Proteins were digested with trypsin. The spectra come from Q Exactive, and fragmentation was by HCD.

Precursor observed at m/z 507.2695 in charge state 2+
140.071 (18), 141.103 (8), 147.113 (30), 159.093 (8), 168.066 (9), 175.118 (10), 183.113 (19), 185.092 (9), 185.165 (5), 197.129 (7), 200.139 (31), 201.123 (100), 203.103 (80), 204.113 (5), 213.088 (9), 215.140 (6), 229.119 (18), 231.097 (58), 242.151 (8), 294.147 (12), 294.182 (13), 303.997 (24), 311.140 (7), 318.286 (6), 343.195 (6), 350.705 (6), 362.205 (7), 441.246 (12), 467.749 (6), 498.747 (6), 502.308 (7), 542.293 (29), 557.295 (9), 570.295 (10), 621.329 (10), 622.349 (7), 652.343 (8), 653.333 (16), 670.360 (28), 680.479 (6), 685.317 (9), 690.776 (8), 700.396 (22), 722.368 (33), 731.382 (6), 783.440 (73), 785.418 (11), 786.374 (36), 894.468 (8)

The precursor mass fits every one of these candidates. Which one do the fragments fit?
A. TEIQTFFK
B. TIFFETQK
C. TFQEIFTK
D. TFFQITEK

A fits best. How many b and y ions match? 7 for A, 4 for B, 1 for C and 1 for D.

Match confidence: confident, 99%
Interpreted peaks: y1 (147.113), a2 (203.103), b2-H2O (213.088), b2 (231.097), internal-IQ (242.151), y2 (294.182), internal-IQT (343.195), y3 (441.246), precursor-NH3++ (498.747), y4 (542.293), y5-H2O (652.343), y5-NH3 (653.333), y5 (670.360), y6 (783.440), y7-H2O (894.468)